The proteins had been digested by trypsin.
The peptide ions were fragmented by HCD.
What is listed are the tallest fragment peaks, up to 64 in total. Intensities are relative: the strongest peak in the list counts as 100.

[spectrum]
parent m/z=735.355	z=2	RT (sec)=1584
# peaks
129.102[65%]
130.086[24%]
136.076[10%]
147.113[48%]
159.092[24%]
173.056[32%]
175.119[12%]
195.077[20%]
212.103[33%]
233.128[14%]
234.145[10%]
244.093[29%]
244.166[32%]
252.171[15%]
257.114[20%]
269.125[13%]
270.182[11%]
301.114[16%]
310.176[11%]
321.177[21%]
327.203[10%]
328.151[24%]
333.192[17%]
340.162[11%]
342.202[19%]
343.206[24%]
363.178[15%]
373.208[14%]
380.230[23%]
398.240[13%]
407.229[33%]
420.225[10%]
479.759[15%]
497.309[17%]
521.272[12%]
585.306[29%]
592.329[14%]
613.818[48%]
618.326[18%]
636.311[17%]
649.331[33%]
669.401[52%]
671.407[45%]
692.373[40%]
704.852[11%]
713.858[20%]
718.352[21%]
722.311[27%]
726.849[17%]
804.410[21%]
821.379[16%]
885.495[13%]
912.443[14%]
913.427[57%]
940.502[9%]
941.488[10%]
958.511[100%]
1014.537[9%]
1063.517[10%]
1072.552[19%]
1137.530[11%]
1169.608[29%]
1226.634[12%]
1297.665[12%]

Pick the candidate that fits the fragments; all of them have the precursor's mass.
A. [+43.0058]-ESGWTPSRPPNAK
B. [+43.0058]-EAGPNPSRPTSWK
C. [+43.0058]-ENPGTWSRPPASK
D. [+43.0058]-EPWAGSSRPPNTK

The answer is B. For the b and y ions, the match counts are 4 for A, 18 for B, 5 for C and 5 for D.

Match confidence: 99%
Fragment matches:
- y1-H2O, 129.102
- y1-NH3, 130.086
- y1, 147.113
- imm. W, 159.092
- b1, 173.056
- b2, 244.093
- internal GPN, 269.125
- b3, 301.114
- y2, 333.192
- internal AGPN, 340.162
- y3, 420.225
- y8 2+, 479.759
- y4, 521.272
- y10 2+, 585.306
- y11 2+, 613.818
- y5, 618.326
- y12 2+, 649.331
- precursor-NH3 2+, 726.849
- y8-H2O, 940.502
- y8-NH3, 941.488
- y8, 958.511
- y9, 1072.552
- b11, 1137.530
- y10, 1169.608
- y11, 1226.634
- y12, 1297.665